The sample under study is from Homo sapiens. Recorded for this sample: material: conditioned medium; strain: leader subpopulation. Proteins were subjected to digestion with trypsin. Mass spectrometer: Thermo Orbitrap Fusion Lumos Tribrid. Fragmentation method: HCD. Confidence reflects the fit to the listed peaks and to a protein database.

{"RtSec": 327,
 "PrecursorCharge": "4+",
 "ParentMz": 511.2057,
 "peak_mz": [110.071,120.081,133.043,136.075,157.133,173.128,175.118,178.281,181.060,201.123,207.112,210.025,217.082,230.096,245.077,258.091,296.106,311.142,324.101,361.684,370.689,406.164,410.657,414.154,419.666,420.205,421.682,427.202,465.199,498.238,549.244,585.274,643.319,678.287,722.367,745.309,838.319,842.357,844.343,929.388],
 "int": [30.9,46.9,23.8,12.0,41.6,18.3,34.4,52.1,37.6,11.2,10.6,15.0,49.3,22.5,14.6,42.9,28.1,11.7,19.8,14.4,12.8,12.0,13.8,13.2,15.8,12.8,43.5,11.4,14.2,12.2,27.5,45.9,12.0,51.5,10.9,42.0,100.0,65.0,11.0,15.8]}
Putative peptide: DEGDHPNNSFSPC[Carbamidomethyl]SAHDR [0.90]
PTMs: carbamidomethylation on C13
Formula: C81H116N28O33S
Calculated mass: 2040.7980 Da
Intensity explained: 42%
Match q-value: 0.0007
Protein's organism: Homo sapiens
Neutral mass: 2040.794 Da
Residues whose order the peaks leave open: D1-E2, G3-F10, H16-D17
Ion assignments: {"175.118": "y1", "427.202": "y3", "498.238": "y4", "585.274": "y5", "745.309": "y6", "842.357": "y7", "421.682": "y7(2+)", "929.388": "y8", "465.199": "y8(2+)", "245.077": "b2", "217.082": "a2", "110.071": "imm H", "120.081": "imm F", "133.043": "imm C(cam)"}